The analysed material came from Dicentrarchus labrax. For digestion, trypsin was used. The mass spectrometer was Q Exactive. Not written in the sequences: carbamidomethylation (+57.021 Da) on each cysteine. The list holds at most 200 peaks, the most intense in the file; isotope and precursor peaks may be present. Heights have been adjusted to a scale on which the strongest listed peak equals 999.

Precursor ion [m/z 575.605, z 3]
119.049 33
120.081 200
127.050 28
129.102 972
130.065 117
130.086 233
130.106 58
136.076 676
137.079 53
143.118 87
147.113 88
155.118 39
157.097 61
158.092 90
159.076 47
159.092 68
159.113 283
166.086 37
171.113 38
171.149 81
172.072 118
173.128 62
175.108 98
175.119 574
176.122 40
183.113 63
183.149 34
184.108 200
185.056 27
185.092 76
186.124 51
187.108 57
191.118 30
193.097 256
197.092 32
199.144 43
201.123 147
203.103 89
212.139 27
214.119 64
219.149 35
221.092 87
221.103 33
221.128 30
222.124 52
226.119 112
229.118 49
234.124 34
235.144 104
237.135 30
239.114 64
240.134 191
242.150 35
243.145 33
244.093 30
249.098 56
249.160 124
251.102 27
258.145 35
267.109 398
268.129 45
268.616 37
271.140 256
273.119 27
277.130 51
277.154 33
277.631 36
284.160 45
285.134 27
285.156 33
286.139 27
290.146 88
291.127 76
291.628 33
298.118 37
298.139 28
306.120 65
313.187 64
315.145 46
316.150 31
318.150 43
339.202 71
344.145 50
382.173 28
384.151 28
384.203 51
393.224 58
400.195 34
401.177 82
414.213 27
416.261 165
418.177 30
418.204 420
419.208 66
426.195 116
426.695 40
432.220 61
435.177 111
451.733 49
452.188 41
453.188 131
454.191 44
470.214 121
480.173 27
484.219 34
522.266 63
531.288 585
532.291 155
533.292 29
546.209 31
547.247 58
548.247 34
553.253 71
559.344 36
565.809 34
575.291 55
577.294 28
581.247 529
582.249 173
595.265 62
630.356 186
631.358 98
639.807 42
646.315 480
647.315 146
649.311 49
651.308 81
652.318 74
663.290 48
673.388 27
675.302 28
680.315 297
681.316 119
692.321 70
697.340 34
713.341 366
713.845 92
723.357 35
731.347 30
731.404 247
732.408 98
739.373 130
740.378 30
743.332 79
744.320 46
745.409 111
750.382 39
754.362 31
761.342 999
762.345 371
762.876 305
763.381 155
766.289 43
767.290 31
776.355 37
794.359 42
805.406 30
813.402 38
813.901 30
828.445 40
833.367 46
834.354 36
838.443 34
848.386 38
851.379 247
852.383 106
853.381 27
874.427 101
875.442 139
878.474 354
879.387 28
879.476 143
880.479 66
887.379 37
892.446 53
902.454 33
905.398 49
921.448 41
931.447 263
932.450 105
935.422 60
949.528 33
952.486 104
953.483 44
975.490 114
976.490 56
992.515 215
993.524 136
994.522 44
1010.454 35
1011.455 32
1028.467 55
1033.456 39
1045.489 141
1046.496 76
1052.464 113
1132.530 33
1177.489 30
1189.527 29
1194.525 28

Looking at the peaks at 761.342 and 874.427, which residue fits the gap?
The spacing comes out at 113.085. That corresponds to leucine or isoleucine (L/I), residue mass 113.084.

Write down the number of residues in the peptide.
Number of residues: 14.

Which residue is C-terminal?
That is arginine (R).

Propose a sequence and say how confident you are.
HEWQVNGLDDIQDR (very high)

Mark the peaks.
175.119 [y(1)], 290.146 [y(2)], 418.204 [y(3)], 531.288 [y(4)], 646.315 [y(5)], 761.342 [y(6)], 874.427 [y(7)], 931.447 [y(8)], 1045.489 [y(9)], 267.109 [b(2)], 453.188 [b(3)], 581.247 [b(4)], 291.127 [b(4)++], 680.315 [b(5)], 794.359 [b(6)], 851.379 [b(7)], 426.195 [b(7)++], 1194.525 [b(10)], 158.092 [y(1)-NH3], 273.119 [y(2)-NH3], 400.195 [y(3)-H2O], 401.177 [y(3)-NH3], 315.145 [y(5)-NH3++], 743.332 [y(6)-H2O], 744.320 [y(6)-NH3], 1028.467 [y(9)-NH3], 249.098 [b(2)-H2O], 435.177 [b(3)-H2O], 663.290 [b(5)-NH3], 833.367 [b(7)-H2O], 834.354 [b(7)-NH3], 1177.489 [b(10)-NH3], 239.114 [a(2)], 553.253 [a(4)], 652.318 [a(5)], 143.118 [internal-GL-CO], 171.113 [internal-GL], 172.072 [internal-NG], 186.124 [internal-VN-CO], 201.123 [internal-LD-CO], 214.119 [internal-VN], 229.118 [internal-LD], 242.150 [internal-IQ], 244.093 [internal-QD], 271.140 [internal-VNG], 285.156 [internal-NGL], 286.139 [internal-GLD], 344.145 [internal-LDD], 414.213 [internal-WQV], 159.092 [imm. W], 176.122 [y(1) iso1], 291.628 [b(4)++ iso1], 419.208 [y(3) iso1], 426.695 [b(7)++ iso1], 454.191 [b(3) iso1], 532.291 [y(4) iso1], 533.292 [y(4) iso2], 582.249 [b(4) iso1], 647.315 [y(5) iso1], 681.316 [b(5) iso1], 762.345 [y(6) iso1], 852.383 [b(7) iso1], 853.381 [b(7) iso2], 932.450 [y(8) iso1], 1046.496 [y(9) iso1]
Probably co-isolated: TTVFERDQVEEAFR [z=3] - 203.103 [b(2)], 393.224 [y(3)], 522.266 [y(4)], 651.308 [y(5)], 750.382 [y(6)]